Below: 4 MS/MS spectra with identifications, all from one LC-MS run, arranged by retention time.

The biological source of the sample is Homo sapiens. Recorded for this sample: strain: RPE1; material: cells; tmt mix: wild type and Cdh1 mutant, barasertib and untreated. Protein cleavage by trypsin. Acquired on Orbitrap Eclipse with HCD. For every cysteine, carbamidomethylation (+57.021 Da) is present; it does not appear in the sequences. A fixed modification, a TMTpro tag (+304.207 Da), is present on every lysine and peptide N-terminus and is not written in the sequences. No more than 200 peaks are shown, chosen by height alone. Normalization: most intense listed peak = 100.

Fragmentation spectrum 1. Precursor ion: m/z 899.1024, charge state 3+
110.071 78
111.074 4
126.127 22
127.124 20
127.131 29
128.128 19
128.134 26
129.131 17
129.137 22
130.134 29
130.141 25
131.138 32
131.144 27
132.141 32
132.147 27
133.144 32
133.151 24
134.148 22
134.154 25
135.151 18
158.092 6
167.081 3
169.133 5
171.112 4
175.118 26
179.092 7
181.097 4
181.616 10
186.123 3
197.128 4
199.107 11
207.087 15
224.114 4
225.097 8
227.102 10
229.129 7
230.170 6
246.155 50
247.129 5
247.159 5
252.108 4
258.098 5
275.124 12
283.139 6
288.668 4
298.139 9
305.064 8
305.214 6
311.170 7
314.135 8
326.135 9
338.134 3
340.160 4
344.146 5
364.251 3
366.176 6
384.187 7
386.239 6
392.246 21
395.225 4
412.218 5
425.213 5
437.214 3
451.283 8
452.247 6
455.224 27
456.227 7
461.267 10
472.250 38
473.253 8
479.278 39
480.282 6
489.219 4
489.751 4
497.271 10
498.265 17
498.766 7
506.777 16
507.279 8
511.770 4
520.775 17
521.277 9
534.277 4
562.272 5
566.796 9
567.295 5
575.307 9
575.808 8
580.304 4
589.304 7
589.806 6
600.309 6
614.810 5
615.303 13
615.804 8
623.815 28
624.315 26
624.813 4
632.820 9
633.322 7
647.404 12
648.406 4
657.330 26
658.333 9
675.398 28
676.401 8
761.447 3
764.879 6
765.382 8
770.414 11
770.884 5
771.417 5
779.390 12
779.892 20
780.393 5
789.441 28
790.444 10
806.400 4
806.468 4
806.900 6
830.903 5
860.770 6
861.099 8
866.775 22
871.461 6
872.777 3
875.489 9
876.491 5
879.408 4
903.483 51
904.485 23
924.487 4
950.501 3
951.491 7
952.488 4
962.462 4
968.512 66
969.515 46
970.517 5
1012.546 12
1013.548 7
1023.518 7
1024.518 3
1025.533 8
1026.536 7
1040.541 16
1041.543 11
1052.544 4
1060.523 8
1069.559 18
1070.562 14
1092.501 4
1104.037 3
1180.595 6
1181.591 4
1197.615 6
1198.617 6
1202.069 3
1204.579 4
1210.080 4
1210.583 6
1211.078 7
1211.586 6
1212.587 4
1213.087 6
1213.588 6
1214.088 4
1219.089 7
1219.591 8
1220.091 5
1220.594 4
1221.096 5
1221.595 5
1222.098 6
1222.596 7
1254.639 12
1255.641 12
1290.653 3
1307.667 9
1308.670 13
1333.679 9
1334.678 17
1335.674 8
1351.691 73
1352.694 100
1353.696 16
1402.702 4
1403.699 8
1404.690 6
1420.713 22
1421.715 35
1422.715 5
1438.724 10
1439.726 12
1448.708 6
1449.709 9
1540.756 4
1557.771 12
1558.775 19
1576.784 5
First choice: SSPVNNHHS(ph)PGQTPTLGQPEAR
Est. probability: 0.99
Lower-ranked matches: none close
Share of listed intensity explained: 78% | Order taken from the database: P3-V4, P19-E20
Annotated peaks: 175.118 is y1 | 246.155 is y2 | 472.250 is y4 | 600.309 is y5 | 657.330 is y6 | 770.414 is y7 | 871.461 is y8 | 968.512 is y9 | 1069.559 is y10 | 1197.615 is y11 | 1254.639 is y12 | 1351.691 is y13 | 392.246 is b1 | 479.278 is b2 | 675.398 is b4 | 789.441 is b5 | 903.483 is b6 | 1040.541 is b7 | 520.775 is b7(2+) | 589.304 is b8(2+) | 158.092 is y1-NH3 | 229.129 is y2-NH3 | 455.224 is y4-NH3 | 950.501 is y9-H2O | 951.491 is y9-NH3 | 1052.544 is y10-NH3 | 1180.595 is y11-NH3 | 1333.679 is y13-H2O | 1334.678 is y13-NH3 | 1420.713 is y14-H3PO4 | 1557.771 is y15-H3PO4 | 779.390 is y15-H3PO4(2+) | 461.267 is b2-H2O | 1023.518 is b7-NH3 | 511.770 is b7-H2O(2+) | 580.304 is b8-H2O(2+) | 623.815 is b9-H3PO4(2+) | 764.879 is b12-H3PO4(2+) | 364.251 is a1 | 451.283 is a2 | 647.404 is a4 | 761.447 is a5 | 875.489 is a6 | 1012.546 is a7 | 169.133 is internal PV-CO | 171.112 is internal LG | 181.097 is internal TP-H2O | 197.128 is internal PV | 199.107 is internal TP | 224.114 is internal NH-CO | 227.102 is internal PE | 247.129 is internal HH-CO | 252.108 is internal NH | 275.124 is internal HH | 283.139 is internal PGQ | 298.139 is internal PEA | 305.064 is internal HS(ph) | 311.170 is internal PVN | 384.187 is internal PGQT | 425.213 is internal PVNN | 497.271 is internal PTLGQ | 562.272 is internal PVNNH | 110.071 is imm. H | 305.214 is whole tag | 126.127 is reporter ion | 127.124 is reporter ion | 127.131 is reporter ion | 128.128 is reporter ion | 128.134 is reporter ion | 129.131 is reporter ion | 129.137 is reporter ion | 130.134 is reporter ion | 130.141 is reporter ion | 131.138 is reporter ion | 131.144 is reporter ion | 132.141 is reporter ion | 132.147 is reporter ion | 133.144 is reporter ion | 133.151 is reporter ion | 134.148 is reporter ion | 134.154 is reporter ion | 135.151 is reporter ion | 111.074 is imm. H+i | 247.159 is y2+i | 456.227 is y4-NH3+i | 473.253 is y4+i | 480.282 is b2+i | 521.277 is b7(2+)+i | 589.806 is b8(2+)+i | 624.315 is b9-H3PO4(2+)+i | 624.813 is b9-H3PO4(2+)+2i | 648.406 is a4+i | 658.333 is y6+i | 676.401 is b4+i | 765.382 is b12-H3PO4(2+)+i | 771.417 is y7+i | 779.892 is y15-H3PO4(2+)+i | 780.393 is y15-H3PO4(2+)+2i | 790.444 is b5+i | 876.491 is a6+i | 904.485 is b6+i | 952.488 is y9-NH3+i | 969.515 is y9+i | 970.517 is y9+2i | 1013.548 is a7+i | 1024.518 is b7-NH3+i | 1041.543 is b7+i | 1070.562 is y10+i | 1181.591 is y11-NH3+i | 1198.617 is y11+i | 1255.641 is y12+i | 1335.674 is y13-NH3+i | 1352.694 is y13+i | 1353.696 is y13+2i | 1421.715 is y14-H3PO4+i | 1422.715 is y14-H3PO4+2i | 1558.775 is y15-H3PO4+i

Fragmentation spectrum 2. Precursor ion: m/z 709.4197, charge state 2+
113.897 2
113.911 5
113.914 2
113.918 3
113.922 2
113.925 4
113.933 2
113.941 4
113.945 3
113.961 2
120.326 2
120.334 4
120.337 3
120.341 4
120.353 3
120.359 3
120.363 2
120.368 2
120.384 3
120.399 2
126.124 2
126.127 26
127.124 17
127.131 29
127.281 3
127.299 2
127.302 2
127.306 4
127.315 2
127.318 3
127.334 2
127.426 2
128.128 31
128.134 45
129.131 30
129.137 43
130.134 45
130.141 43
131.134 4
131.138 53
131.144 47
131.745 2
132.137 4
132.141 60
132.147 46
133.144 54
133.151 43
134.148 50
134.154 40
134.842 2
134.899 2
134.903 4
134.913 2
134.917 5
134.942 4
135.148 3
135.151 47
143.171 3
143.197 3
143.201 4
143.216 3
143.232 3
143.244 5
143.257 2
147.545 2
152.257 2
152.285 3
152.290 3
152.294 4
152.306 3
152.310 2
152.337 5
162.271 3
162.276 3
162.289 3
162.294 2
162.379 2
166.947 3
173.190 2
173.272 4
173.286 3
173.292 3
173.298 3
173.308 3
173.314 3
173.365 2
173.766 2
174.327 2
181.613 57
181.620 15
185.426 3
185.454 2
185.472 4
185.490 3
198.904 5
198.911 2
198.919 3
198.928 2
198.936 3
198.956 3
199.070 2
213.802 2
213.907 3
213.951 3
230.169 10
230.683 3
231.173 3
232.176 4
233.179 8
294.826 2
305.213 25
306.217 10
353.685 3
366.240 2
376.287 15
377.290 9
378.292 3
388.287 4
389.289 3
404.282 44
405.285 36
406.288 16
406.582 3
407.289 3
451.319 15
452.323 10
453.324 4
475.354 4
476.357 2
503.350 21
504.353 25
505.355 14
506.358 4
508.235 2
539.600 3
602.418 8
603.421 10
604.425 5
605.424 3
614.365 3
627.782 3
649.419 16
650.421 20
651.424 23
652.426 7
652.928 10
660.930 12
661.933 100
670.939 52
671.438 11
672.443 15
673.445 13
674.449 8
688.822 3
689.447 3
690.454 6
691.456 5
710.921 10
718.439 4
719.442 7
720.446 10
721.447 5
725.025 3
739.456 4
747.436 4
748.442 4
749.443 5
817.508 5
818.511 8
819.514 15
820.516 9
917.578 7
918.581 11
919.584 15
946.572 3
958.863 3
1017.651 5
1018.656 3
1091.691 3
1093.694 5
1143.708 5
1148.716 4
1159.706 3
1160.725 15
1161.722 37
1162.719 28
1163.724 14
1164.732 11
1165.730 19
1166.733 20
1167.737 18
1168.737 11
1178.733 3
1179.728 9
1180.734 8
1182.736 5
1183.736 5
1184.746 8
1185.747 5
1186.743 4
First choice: VVVS(ph)PTK
Est. probability: 0.85
Lower-ranked matches: none close
Share of listed intensity explained: 45% | Source protein: Nucleolin (NCL, P19338) | Taxon: Homo sapiens | Order taken from the database: P5-T6
Annotated peaks: 451.319 is y1 | 649.419 is y3 | 404.282 is b1 | 503.350 is b2 | 602.418 is b3 | 718.439 is y4-H3PO4 | 817.508 is y5-H3PO4 | 376.287 is a1 | 475.354 is a2 | 305.213 is whole tag | 126.124 is reporter ion | 126.127 is reporter ion | 127.124 is reporter ion | 127.131 is reporter ion | 128.128 is reporter ion | 128.134 is reporter ion | 129.131 is reporter ion | 129.137 is reporter ion | 130.134 is reporter ion | 130.141 is reporter ion | 131.134 is reporter ion | 131.138 is reporter ion | 131.144 is reporter ion | 132.137 is reporter ion | 132.141 is reporter ion | 132.147 is reporter ion | 133.144 is reporter ion | 133.151 is reporter ion | 134.148 is reporter ion | 134.154 is reporter ion | 135.148 is reporter ion | 135.151 is reporter ion | 306.217 is whole tag+i | 476.357 is a2+i

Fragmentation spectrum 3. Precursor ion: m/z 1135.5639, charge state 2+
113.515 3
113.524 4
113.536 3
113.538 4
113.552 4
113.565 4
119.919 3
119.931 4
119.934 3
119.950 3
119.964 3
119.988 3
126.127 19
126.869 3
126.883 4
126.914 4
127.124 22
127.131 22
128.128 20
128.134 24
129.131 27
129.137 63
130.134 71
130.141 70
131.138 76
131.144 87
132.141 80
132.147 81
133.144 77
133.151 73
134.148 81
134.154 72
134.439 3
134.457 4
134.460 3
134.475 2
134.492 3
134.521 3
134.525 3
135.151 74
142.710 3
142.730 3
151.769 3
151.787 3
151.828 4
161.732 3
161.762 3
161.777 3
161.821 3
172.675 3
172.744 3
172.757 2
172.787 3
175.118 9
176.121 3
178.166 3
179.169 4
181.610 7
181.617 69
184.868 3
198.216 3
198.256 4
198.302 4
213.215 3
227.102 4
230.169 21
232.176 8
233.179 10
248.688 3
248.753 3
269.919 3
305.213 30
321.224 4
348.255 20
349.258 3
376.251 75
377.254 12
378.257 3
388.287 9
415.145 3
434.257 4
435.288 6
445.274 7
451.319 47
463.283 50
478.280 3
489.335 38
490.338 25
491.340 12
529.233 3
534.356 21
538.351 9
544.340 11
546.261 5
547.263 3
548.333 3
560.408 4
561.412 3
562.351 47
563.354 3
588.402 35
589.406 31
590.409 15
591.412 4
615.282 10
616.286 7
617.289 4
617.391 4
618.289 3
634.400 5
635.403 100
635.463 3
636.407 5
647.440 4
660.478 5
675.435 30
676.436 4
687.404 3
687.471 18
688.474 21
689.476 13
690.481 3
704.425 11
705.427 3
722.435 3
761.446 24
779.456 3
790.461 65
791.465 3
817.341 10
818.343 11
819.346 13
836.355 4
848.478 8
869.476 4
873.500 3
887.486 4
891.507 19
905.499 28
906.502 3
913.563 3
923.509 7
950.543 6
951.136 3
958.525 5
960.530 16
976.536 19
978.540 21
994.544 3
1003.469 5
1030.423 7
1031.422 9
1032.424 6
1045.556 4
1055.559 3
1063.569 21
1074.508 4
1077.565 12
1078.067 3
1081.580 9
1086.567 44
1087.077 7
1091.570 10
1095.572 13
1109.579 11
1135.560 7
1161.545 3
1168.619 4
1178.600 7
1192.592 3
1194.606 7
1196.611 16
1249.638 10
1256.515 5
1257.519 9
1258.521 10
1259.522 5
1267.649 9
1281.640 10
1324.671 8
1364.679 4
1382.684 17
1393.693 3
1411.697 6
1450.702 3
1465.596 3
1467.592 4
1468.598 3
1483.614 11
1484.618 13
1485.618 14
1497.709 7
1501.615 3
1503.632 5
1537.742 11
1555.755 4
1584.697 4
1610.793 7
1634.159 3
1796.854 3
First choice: ASVLDTSMSAGSGS(ph)PSK
Est. probability: 0.99
Lower-ranked matches: none close
Share of listed intensity explained: 71% | Source protein: LIM and calponin homology domains-containing protein 1 (LIMCH1, Q9UPQ0) | Taxon: Homo sapiens | Order taken from the database: G13-S14
Annotated peaks: 451.319 is y1 | 538.351 is y2 | 635.403 is y3 | 1003.469 is y7 | 1074.508 is y8 | 1161.545 is y9 | 376.251 is b1 | 463.283 is b2 | 562.351 is b3 | 675.435 is b4 | 790.461 is b5 | 891.507 is b6 | 978.540 is b7 | 1109.579 is b8 | 1196.611 is b9 | 1267.649 is b10 | 1324.671 is b11 | 1411.697 is b12 | 617.391 is y3-H2O | 704.425 is y4-H3PO4 | 761.446 is y5-H3PO4 | 848.478 is y6-H3PO4 | 905.499 is y7-H3PO4 | 976.536 is y8-H3PO4 | 1063.569 is y9-H3PO4 | 1194.606 is y10-H3PO4 | 1281.640 is y11-H3PO4 | 1382.684 is y12-H3PO4 | 1497.709 is y13-H3PO4 | 1610.793 is y14-H3PO4 | 445.274 is b2-H2O | 544.340 is b3-H2O | 873.500 is b6-H2O | 960.530 is b7-H2O | 1091.570 is b8-H2O | 1178.600 is b9-H2O | 1249.638 is b10-H2O | 1393.693 is b12-H2O | 1450.702 is b13-H2O | 1537.742 is b14-H3PO4 | 348.255 is a1 | 435.288 is a2 | 534.356 is a3 | 647.440 is a4 | 950.543 is a7 | 1081.580 is a8 | 1168.619 is a9 | 1086.567 is precursor-H3PO4(2+) | 1135.560 is precursor(2+) | 305.213 is whole tag | 126.127 is reporter ion | 127.124 is reporter ion | 127.131 is reporter ion | 128.128 is reporter ion | 128.134 is reporter ion | 129.131 is reporter ion | 129.137 is reporter ion | 130.134 is reporter ion | 130.141 is reporter ion | 131.138 is reporter ion | 131.144 is reporter ion | 132.141 is reporter ion | 132.147 is reporter ion | 133.144 is reporter ion | 133.151 is reporter ion | 134.148 is reporter ion | 134.154 is reporter ion | 135.151 is reporter ion | 349.258 is a1+i | 377.254 is b1+i | 378.257 is b1+2i | 563.354 is b3+i | 636.407 is y3+i | 676.436 is b4+i | 705.427 is y4-H3PO4+i | 791.465 is b5+i | 906.502 is y7-H3PO4+i | 1087.077 is precursor-H3PO4(2+)+i

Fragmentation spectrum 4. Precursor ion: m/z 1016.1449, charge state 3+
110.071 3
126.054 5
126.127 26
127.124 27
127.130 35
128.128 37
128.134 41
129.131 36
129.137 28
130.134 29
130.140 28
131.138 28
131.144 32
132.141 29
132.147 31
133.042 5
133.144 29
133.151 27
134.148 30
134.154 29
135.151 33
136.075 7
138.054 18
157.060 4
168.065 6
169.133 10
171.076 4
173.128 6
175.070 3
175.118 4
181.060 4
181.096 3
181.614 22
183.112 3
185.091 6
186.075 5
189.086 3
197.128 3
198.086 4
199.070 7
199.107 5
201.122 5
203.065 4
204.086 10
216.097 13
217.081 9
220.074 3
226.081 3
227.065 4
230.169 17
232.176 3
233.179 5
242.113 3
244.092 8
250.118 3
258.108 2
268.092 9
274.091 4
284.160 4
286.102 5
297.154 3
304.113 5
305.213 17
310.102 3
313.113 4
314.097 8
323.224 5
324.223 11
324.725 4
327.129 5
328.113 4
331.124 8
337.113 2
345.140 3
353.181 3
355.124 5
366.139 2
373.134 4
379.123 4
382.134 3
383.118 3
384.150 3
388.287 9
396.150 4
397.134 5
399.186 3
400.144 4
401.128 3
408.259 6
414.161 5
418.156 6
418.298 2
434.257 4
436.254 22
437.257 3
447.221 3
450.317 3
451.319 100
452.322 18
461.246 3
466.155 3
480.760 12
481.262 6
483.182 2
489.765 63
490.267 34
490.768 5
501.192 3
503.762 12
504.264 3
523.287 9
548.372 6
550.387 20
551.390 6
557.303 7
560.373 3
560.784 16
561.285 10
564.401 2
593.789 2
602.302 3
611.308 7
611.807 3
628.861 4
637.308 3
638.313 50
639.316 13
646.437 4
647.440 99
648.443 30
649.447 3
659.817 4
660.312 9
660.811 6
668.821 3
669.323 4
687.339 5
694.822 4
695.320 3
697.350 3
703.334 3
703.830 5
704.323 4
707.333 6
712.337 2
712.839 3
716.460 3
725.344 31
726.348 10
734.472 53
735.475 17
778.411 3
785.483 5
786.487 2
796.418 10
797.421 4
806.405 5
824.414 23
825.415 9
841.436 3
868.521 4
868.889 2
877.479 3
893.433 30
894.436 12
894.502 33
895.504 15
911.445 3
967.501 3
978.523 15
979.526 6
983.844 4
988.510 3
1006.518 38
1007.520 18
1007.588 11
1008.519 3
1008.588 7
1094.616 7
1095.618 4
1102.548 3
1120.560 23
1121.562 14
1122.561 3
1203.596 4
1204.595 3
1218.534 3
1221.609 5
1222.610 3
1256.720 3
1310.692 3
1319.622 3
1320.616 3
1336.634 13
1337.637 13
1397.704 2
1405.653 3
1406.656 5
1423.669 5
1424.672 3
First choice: MSDSVS(ph)LNTDSSQDTSLCSPVK
Est. probability: 0.99
Lower-ranked matches: none close
Share of listed intensity explained: 72% | Source protein: Erbin (ERBIN, Q96RT1) | Taxon: Homo sapiens | Order taken from the database: S6-N8, T9-Q13, D14-T15
Annotated peaks: 451.319 is y1 | 550.387 is y2 | 647.440 is y3 | 324.223 is y3(2+) | 734.472 is y4 | 894.502 is y5 | 1007.588 is y6 | 1094.616 is y7 | 1310.692 is y9 | 436.254 is b1 | 523.287 is b2 | 638.313 is b3 | 725.344 is b4 | 824.414 is b5 | 1218.534 is b8 | 716.460 is y4-H2O | 877.479 is y5-NH3 | 707.333 is b4-H2O | 806.405 is b5-H2O | 893.433 is b6-H3PO4 | 1006.518 is b7-H3PO4 | 1120.560 is b8-H3PO4 | 1221.609 is b9-H3PO4 | 1336.634 is b10-H3PO4 | 1423.669 is b11-H3PO4 | 408.259 is a1 | 697.350 is a4 | 796.418 is a5 | 157.060 is internal SS-H2O | 169.133 is internal PV-CO | 171.076 is internal TS-H2O | 173.128 is internal SL-CO | 175.070 is internal SS | 183.112 is internal SL-H2O | 185.091 is internal SP | 189.086 is internal TS | 197.128 is internal PV | 198.086 is internal NT-H2O | 199.070 is internal TD-H2O | 201.122 is internal SL | 203.065 is internal SD | 216.097 is internal NT | 217.081 is internal TD | 244.092 is internal QD | 284.160 is internal SPV | 286.102 is internal TDS-H2O | 304.113 is internal TDS | 313.113 is internal NTD-H2O | 327.129 is internal QDT-H2O | 331.124 is internal NTD | 345.140 is internal QDT | 418.156 is internal NTDS | 133.042 is imm. C(cam) | 305.213 is whole tag | 126.127 is reporter ion | 127.124 is reporter ion | 127.130 is reporter ion | 128.128 is reporter ion | 128.134 is reporter ion | 129.131 is reporter ion | 129.137 is reporter ion | 130.134 is reporter ion | 130.140 is reporter ion | 131.138 is reporter ion | 131.144 is reporter ion | 132.141 is reporter ion | 132.147 is reporter ion | 133.144 is reporter ion | 133.151 is reporter ion | 134.148 is reporter ion | 134.154 is reporter ion | 135.151 is reporter ion | 324.725 is y3(2+)+i | 437.257 is b1+i | 452.322 is y1+i | 551.390 is y2+i | 639.316 is b3+i | 648.443 is y3+i | 649.447 is y3+2i | 726.348 is b4+i | 735.475 is y4+i | 797.421 is a5+i | 825.415 is b5+i | 894.436 is b6-H3PO4+i | 895.504 is y5+i | 1007.520 is b7-H3PO4+i | 1008.519 is b7-H3PO4+2i | 1008.588 is y6+i | 1095.618 is y7+i | 1121.562 is b8-H3PO4+i | 1122.561 is b8-H3PO4+2i | 1222.610 is b9-H3PO4+i | 1337.637 is b10-H3PO4+i | 1424.672 is b11-H3PO4+i